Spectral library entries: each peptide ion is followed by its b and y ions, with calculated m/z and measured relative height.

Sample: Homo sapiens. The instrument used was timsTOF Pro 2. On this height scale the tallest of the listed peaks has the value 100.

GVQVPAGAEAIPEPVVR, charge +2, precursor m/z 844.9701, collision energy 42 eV
{1305.716, 24} (y13+)
{1208.663, 78} (y12+)
{1009.568, 34} (y9+)
{993.536, 46} (b11+)
{880.525, 100} (y8+)
{880.452, 68} (b10+)
{809.488, 74} (y7+)
{696.404, 72} (y6+)
{680.373, 65} (b8+)
{470.309, 33} (y4+)
{384.224, 99} (b4+)
{373.256, 64} (y3+)
{285.156, 79} (b3+)

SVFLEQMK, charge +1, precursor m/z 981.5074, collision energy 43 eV
{795.407, 59} (y6+)
{648.339, 75} (y5+)
{576.303, 97} (b5+)
{535.254, 40} (y4+)
{447.260, 74} (b4+)
{406.212, 100} (y3+)

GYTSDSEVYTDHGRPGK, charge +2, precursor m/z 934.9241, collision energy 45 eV
{1460.676, 76} (y13+)
{1030.506, 49} (y9+)
{867.443, 68} (y8+)
{839.342, 76} (b8+)
{766.395, 33} (y7+)
{740.273, 100} (b7+)
{651.369, 60} (y6+)